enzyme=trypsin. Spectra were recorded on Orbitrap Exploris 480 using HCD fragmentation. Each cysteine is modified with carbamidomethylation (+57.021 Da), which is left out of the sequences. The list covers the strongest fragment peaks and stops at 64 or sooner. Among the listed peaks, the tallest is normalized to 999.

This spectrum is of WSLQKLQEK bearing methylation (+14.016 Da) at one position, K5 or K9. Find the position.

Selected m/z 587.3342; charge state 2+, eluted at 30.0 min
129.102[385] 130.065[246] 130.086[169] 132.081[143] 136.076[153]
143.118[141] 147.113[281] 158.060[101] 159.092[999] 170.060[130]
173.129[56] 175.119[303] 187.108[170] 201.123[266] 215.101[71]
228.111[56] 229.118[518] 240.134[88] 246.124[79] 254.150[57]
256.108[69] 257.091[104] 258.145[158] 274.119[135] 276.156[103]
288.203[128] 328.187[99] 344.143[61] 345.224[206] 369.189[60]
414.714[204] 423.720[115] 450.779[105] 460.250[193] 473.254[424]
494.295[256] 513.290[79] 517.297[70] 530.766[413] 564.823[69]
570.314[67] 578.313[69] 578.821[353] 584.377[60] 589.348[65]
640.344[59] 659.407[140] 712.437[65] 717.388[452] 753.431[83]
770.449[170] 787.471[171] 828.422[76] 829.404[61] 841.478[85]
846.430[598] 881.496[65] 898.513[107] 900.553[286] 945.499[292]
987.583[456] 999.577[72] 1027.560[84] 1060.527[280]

The modification is placed on K5, which gives WSLQK[Methyl]LQEK. y1 at 147.113, y2 at 276.156 and b7 at 898.513 can be explained by K5 but not by K9.

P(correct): 90%
Peak annotations:
m/z 159.092: immonium W
m/z 987.583: y8
m/z 129.102: y1-H2O
m/z 578.821: precursor-NH3(2+)
m/z 900.553: y7
m/z 147.113: y1
m/z 494.295: y8(2+)
m/z 787.471: y6
m/z 770.449: b6
m/z 130.086: y1-NH3
m/z 258.145: y2-H2O
m/z 659.407: y5
m/z 274.119: b2
m/z 898.513: b7
m/z 450.779: y7(2+)
m/z 276.156: y2
m/z 1027.560: b8
m/z 753.431: b6-NH3
m/z 246.124: a2
m/z 517.297: y4
m/z 256.108: b2-H2O
m/z 881.496: b7-NH3
m/z 369.189: b3-H2O
m/z 640.344: b5-NH3